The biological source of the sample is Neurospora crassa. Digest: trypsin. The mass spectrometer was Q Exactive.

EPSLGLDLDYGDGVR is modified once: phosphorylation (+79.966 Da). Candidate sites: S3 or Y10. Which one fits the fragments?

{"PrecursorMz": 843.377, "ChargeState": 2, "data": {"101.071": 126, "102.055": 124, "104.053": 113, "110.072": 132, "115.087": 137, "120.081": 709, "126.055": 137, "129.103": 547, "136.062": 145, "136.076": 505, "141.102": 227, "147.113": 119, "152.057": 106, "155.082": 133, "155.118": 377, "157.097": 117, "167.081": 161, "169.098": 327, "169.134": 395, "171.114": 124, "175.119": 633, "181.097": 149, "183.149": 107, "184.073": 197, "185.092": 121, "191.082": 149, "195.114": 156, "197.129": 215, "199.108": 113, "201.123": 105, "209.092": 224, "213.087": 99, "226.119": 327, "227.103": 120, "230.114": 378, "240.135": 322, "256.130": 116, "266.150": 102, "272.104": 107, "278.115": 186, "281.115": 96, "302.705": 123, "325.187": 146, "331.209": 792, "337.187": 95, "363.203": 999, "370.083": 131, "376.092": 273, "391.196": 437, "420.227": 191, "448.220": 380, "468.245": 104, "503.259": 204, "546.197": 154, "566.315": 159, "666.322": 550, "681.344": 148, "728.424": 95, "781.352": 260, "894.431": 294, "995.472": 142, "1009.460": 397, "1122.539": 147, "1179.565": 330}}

The observation of y6 at 666.322, y9 at 1009.460 and y11 at 1179.565 is consistent with S3 and inconsistent with Y10. The modification is placed on S3, which gives EPS(ph)LGLDLDYGDGVR.

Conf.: near certain
Annotated peaks:
a1 102.055
immonium Y 136.076
y1 175.119
a2 199.108
b2-H2O 209.092
b2 227.103
y3 331.209
b3-H2O 376.092
y5 503.259
b5-H2O 546.197
y6 666.322
y13-H3PO4²⁺ 681.344
y7 781.352
y8 894.431
y9 1009.460
y10 1122.539
y11 1179.565